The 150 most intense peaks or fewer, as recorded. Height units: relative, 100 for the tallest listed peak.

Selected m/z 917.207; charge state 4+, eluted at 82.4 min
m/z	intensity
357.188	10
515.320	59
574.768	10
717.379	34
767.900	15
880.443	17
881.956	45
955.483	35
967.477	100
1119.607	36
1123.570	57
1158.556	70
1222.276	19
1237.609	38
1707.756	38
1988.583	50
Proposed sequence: RAESKYSVEQVGVTVEFYGGELNGVSYSDPATVK
Reliability: high, 90%
PTMs: none
Theoretical neutral mass: 3664.7897 Da
Matched intensity: 76%
Cleavages seen: 11 of 33
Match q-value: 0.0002
Protein's organism: Arabidopsis thaliana
Precursor neutral mass: 3664.799 Da
Order not shown by the fragments: R1-E3, S4-T14, V15-E16, Y18-E21, G24-V25, S28-D29, P30-K34
Explained peaks:
b3	357.188
y5	515.320
y7	717.379
b14^2	767.900
y8	880.443
b16^2	881.956
b17^2	955.483
y9	967.477
y11	1123.570
b21^2	1158.556
y12	1237.609

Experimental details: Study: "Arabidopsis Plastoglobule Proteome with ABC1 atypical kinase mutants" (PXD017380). Origin (species): Arabidopsis thaliana. Sample details: strain: Col-0; time: 2.5 weeks growth; medium: soil, 16 hour photoperiod. Digestion protease: trypsin. The instrument used was Q Exactive.